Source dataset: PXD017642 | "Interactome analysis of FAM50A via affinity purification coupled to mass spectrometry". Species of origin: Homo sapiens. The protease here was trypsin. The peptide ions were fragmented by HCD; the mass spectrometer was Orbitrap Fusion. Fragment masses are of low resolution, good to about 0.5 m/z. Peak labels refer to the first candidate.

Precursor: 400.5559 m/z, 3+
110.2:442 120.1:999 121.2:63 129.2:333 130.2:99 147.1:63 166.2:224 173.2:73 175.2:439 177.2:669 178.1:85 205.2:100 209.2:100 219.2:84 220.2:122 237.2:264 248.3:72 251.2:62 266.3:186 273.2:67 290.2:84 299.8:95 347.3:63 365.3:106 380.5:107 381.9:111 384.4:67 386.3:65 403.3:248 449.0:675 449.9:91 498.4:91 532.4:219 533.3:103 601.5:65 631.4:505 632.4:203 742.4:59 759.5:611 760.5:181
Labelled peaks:
  110.2 Imm-H
  120.1 Imm-F
  175.2 y1
  177.2 a2
  205.2 b2
  273.2 y2-NH3
  290.2 y2
  299.8 y7+++
  380.5 y6++
  381.9 y9+++
  386.3 y3-NH3
  403.3 y3
  449.0 y7++
  498.4 y8++
  532.4 y4
  533.3 y4 iso1
  631.4 y5
  632.4 y5 iso1
  759.5 y6
  760.5 y6 iso1
What it could be: {"GFVHKVELDR": 0.99}
Modifications: none
Cleavages seen: 9 of 9
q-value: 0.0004
Protein's organism: Homo sapiens
Observed mass: 1198.646 Da
Order not fixed by the main ion series: none